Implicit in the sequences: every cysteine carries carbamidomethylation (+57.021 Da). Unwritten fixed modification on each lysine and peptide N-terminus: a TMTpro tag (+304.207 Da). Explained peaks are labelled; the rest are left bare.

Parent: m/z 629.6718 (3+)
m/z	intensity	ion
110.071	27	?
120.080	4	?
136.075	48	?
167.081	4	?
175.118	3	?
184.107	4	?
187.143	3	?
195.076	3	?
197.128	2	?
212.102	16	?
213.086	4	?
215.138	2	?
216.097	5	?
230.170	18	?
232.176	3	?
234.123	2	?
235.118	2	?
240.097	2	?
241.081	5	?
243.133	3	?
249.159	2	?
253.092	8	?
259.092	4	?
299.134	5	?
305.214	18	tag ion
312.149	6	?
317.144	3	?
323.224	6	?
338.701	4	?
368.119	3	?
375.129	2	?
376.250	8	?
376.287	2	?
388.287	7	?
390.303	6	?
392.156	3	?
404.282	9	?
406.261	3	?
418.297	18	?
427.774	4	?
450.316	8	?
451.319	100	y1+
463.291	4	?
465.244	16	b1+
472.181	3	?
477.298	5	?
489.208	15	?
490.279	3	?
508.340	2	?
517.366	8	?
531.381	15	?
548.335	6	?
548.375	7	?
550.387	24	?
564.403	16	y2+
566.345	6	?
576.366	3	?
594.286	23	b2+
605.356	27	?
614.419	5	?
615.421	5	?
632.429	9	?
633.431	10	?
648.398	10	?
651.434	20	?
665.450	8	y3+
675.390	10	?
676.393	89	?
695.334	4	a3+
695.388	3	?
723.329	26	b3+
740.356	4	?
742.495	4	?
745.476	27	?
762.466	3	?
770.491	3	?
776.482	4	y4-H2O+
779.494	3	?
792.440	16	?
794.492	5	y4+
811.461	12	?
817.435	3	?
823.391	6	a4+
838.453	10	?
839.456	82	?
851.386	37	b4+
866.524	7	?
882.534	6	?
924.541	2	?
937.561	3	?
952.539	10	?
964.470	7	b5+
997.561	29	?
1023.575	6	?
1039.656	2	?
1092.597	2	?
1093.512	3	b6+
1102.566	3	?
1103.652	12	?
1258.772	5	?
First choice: CEEQLEETIK
Assignment confidence: 99%
Theoretical neutral mass: 1885.9952 Da
Precursor error: -0.9 ppm
Explained intensity: 25%
Bonds covered: 9 of 9
Source protein: Core histone macro-H2A.2 (Macroh2a2, Q8CCK0)
Location: 286-295
Organism: Mus musculus
Residues whose order the peaks leave open: none
Probable co-eluting peptide: ATAGAYIASQTVK [z=3] - b2+ 477.298, b3+ 548.335, y2+ 550.387, b4+ 605.356, y3+ 651.434, b5+ 676.393, y4+ 779.494, b6+ 839.456, y5+ 866.524, y6+ 937.561, b7+ 952.539, b8+ 1023.575

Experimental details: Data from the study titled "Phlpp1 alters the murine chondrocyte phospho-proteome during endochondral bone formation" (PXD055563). The sample comes from Mus musculus. Sample conditions: material: chondrocytes; extract: total protein (unenriched); fraction: 12. The proteins underwent trypsin digestion. Recorded on Orbitrap Fusion Lumos.